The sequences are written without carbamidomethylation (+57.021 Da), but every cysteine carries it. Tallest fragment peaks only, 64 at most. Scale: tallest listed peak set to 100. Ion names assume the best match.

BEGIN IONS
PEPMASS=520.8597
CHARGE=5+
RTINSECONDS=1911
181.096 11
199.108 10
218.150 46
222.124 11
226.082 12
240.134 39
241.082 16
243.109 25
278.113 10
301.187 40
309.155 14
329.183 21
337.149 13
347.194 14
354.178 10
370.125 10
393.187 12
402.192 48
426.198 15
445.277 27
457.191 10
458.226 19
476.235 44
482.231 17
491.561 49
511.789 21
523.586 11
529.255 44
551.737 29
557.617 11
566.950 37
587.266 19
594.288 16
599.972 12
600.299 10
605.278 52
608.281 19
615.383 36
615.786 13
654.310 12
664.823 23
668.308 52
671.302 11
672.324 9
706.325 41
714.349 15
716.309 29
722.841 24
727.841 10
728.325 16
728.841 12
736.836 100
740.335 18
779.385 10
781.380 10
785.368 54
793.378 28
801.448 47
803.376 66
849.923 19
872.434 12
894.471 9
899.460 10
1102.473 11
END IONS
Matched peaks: 181.096 [int(PT-H2O)], 199.108 [int(PT)], 218.150 [y2], 226.082 [b2-NH3], 243.109 [b2], 329.183 [y3-H2O], 347.194 [y3], 354.178 [b3-NH3], 393.187 [y7-H2O++], 402.192 [y7++], 457.191 [int(PETE)], 458.226 [y4-H2O], 476.235 [y4], 491.561 [b12+++], 529.255 [b13+++], 566.950 [b14+++], 587.266 [y5-H2O], 599.972 [b15+++], 605.278 [y5], 668.308 [b11++], 706.325 [y6], 728.325 [b12-NH3++], 736.836 [b12++], 785.368 [y7-H2O], 793.378 [b13++], 803.376 [y7], 849.923 [b14++], 899.460 [b15++]
Interpretation: NQKPETEYHAHHILVPTEEEAK (99%)
Molecular formula: C114H174N32O38 | Error: -1.8 ppm | Share of listed intensity explained: 58% | Observed mass: 2599.262 Da | Residues the ladder does not order: N1-Q2, K3-H11, A21-K22

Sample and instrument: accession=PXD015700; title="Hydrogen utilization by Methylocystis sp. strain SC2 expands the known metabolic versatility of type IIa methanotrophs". The sample originates from Methylocystis hydrogenophila. Protease: trypsin. The instrument in this experiment was Q Exactive.